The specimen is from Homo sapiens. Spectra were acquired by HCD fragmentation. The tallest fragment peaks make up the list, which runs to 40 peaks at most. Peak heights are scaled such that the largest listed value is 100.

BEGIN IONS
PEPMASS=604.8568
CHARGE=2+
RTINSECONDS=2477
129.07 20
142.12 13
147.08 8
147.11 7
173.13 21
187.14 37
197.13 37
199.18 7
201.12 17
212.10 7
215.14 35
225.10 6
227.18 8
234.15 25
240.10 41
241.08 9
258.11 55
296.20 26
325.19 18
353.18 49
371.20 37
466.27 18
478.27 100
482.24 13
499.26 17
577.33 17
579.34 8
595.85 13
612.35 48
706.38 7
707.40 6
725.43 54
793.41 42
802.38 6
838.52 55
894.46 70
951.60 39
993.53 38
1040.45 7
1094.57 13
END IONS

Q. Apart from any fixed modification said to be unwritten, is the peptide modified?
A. Nope.

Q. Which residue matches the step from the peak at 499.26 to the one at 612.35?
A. The observed gap, 113.09, agrees with the residue mass of leucine or isoleucine (L/I), 113.08.

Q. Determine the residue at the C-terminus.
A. Residue: lysine (K).

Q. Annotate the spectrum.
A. 147.11 = y1 +K, 234.15 = y2 +S, 371.20 = y3 +H, 499.26 = y4 +Q, 612.35 = y5 +L, 725.43 = y6 +L, 951.60 = y8 +IL, 258.11 = b2 +EQ, 482.24 = y4-NH3, 240.10 = b2-H2O, 241.08 = b2-NH3, 353.18 = b3-H2O, 466.27 = b4-H2O, 595.85 = parent-H2O²⁺, 199.18 = int IL-CO, 225.10 = int HS, 227.18 = int IL

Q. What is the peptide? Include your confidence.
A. EQILLLQHSK
Confidence: almost certain, 99%
Close rivals: -

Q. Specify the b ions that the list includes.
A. b2.

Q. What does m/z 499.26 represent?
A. Ion: y4. m/z: 499.26. Corresponds to the last 4 residues (QHSK), charge 1+.

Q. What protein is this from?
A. PALM2-AKAP2 fusion protein (PALM2AKAP2, Q9Y2D5), residues 33 to 42.

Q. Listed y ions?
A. y1, y2, y3, y4, y5, y6 and y8.